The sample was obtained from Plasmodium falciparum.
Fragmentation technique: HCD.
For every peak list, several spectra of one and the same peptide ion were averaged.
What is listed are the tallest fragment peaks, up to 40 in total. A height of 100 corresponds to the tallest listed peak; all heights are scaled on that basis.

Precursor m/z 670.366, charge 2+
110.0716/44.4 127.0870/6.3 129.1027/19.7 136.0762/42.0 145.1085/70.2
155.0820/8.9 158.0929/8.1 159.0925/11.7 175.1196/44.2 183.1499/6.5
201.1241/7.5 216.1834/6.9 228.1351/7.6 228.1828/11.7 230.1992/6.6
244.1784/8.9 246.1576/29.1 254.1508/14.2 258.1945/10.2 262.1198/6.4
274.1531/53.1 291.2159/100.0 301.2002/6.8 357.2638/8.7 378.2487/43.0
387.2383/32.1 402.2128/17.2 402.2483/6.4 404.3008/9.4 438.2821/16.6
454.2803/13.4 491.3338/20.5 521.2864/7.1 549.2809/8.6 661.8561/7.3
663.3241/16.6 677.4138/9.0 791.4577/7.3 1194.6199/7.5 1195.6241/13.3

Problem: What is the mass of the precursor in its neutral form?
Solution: 1338.717 Da, the result of (m/z minus 1.00728) times 2.

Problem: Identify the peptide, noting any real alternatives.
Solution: [iTRAQ4plex]-EQFNWLSK[iTRAQ4plex] (prob. 0.99)

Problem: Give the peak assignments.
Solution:
- y1 +K[iTRAQ4plex], 291.2159
- y2 +S, 378.2487
- y3 +L, 491.3338
- y4 +W, 677.4138
- y5 +N, 791.4577
- b1 +[iTRAQ4plex]-E, 274.1531
- b2 +Q, 402.2128
- b3 +F, 549.2809
- b4 +N, 663.3241
- a1, 246.1576
- a3, 521.2864
- parent-NH3 2+, 661.8561
- int(LS), 201.1241
- int(FN), 262.1198
- Imm-W, 159.0925
- intact tag, 145.1085

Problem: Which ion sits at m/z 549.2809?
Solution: The signal at m/z 549.2809 is annotated b3: the first 3 residues (EQF), charge 1+.

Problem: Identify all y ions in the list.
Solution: y1, y2, y3, y4 and y5.

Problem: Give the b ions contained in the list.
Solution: b1, b2, b3 and b4.